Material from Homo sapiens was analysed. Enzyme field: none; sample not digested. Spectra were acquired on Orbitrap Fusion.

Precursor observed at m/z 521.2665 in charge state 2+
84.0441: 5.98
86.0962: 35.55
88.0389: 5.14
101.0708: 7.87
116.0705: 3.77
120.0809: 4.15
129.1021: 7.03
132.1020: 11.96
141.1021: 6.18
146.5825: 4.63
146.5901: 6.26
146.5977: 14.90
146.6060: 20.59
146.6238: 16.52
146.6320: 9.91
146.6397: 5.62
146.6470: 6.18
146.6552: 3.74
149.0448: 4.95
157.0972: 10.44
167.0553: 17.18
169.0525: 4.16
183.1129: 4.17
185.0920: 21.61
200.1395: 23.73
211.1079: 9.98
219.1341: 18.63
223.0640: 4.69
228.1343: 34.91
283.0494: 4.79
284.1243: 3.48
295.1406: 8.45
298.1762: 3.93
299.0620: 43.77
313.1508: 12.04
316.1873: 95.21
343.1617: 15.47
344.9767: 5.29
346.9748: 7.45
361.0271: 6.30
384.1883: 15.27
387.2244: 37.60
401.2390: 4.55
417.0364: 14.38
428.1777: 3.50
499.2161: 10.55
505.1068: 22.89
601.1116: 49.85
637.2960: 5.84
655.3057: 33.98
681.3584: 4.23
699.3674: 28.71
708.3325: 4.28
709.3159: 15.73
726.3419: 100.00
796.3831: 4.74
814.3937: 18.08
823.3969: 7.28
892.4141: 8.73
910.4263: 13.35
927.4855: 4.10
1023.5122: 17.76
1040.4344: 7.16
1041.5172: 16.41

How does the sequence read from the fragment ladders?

Neutral precursor mass: 1040.518 Da, from m/z 521.2665 at charge 2+.

We read the y series from the C-terminus, starting from water plus a proton (19.018):
y1 132.1020: +113.0842 = L/I
y2 219.1341: +87.0321 = S
y3 316.1873: +97.0532 = P
y4 387.2244: +71.0371 = A
y 699.3674: +312.1430 = residues left unassigned
y 814.3937: +115.0263 = D
y 927.4855: +113.0918 = L/I
What remains between the final y ion and the whole peptide (MH+)? 114.04 = N

We read the b series from the N-terminus, starting from a proton (1.007):
b2 228.1343: +227.1270 = possibly A + R, or L/I + N, or Q + V
b3 343.1617: +115.0274 = D
b 655.3057: +312.1440 = residues left unassigned
b 726.3419: +71.0362 = A
b 823.3969: +97.0550 = P
b 910.4263: +87.0294 = S
Taking water and the last b ion from MH+ leaves 113.09 = L/I

That gives NLD{312.1440}APSL; these steps do not settle the rest. L = Leu or Ile.

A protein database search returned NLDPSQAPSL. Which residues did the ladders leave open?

- PSQ: calculated 312.143, observed 312.1440
Its calculated mass is 1040.514 Da, and the precursor gives 1040.518.

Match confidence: 99%
Peak identities: 132.1020 y(1) | 219.1341 y(2) | 316.1873 y(3) | 387.2244 y(4) | 699.3674 y(7) | 814.3937 y(8) | 927.4855 y(9) | 228.1343 b(2) | 343.1617 b(3) | 655.3057 b(6) | 726.3419 b(7) | 823.3969 b(8) | 910.4263 b(9) | 298.1762 y(3)-18 | 681.3584 y(7)-18 | 796.3831 y(8)-18 | 211.1079 b(2)-17 | 637.2960 b(6)-18 | 708.3325 b(7)-18 | 709.3159 b(7)-17 | 892.4141 b(9)-18 | 200.1395 a(2) | 1041.5172 p | 157.0972 internal-PS-28 | 185.0920 internal-PS | 295.1406 internal-PSQ-18 | 313.1508 internal-PSQ | 384.1883 internal-PSQA | 428.1777 internal-DPSQ | 84.0441 Q-17 immonium | 86.0962 L/I immonium | 88.0389 D immonium | 101.0708 Q immonium